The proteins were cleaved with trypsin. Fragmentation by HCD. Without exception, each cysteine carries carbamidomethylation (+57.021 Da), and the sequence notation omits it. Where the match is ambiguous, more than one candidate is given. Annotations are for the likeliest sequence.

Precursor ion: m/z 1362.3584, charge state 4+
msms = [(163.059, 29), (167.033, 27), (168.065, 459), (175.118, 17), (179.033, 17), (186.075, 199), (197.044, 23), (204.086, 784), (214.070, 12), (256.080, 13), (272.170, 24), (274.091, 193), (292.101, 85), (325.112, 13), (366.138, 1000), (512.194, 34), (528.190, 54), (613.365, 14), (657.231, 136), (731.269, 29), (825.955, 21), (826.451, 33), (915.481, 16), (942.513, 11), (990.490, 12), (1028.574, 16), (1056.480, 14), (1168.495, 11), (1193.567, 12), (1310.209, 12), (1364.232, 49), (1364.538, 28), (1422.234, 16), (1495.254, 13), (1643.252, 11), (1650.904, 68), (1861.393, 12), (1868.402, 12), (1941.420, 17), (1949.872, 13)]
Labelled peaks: none
Shortlist: no reliable match
Precursor neutral mass: 5445.404 Da